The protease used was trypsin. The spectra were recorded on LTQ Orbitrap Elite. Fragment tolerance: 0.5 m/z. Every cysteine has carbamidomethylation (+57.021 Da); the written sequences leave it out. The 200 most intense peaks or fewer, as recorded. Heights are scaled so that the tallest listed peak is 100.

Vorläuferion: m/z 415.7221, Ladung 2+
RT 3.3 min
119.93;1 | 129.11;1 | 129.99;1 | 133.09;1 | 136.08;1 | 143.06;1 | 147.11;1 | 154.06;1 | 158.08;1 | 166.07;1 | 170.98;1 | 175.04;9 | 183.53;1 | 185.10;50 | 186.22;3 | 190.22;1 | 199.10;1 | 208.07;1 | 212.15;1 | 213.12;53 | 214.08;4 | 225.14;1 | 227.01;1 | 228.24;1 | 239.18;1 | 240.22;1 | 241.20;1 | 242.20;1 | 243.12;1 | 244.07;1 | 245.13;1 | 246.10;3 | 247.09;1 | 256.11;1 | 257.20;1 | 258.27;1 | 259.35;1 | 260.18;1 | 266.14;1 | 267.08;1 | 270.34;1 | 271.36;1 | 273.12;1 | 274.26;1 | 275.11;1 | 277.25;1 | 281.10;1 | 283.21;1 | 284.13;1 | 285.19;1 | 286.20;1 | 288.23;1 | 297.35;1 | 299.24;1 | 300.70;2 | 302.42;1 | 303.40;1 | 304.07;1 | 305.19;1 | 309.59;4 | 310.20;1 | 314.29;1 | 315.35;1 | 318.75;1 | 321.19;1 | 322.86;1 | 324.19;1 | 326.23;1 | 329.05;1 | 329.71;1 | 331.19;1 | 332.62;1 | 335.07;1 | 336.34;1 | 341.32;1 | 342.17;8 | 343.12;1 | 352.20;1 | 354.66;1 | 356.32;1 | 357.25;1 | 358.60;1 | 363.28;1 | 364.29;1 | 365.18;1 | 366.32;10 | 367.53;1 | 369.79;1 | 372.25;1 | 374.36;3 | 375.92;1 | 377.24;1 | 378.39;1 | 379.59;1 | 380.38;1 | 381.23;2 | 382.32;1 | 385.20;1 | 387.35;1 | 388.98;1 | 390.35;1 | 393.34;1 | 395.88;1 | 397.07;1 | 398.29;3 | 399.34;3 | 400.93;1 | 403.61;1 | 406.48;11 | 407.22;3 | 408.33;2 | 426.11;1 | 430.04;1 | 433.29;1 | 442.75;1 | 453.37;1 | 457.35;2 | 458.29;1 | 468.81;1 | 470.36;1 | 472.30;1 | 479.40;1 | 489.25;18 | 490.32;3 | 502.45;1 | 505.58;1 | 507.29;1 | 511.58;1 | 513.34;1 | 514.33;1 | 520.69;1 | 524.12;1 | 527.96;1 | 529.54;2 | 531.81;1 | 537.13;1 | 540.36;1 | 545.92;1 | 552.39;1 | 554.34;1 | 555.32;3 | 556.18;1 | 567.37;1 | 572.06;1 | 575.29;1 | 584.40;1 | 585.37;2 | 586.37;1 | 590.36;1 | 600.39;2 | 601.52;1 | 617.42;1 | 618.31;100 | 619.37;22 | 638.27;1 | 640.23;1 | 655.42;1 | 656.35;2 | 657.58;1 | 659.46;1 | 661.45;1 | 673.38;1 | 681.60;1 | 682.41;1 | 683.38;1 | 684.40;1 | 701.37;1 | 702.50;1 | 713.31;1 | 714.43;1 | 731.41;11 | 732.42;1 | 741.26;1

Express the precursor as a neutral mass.
829.430 Da, which is the difference m/z − 1.00728 multiplied by 2.

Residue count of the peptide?
The peptide has 7 residues.

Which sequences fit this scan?
VLEDQAR (99%)

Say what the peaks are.
618.31 y5, 213.12 b2, 185.10 a2, 619.37 y5 isotope, 489.25 y4, 406.48 precursor-H2O++, 731.41 y6, 366.32 y6++, 175.04 y1, 342.17 b3, 309.59 y5++, 246.10 y2, 490.32 y4 isotope, 374.36 y3, 585.37 b5, 600.39 y5-H2O, 457.35 b4, 732.42 y6 isotope, 458.29 b4 isotope, 586.37 b5 isotope

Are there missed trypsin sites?
No.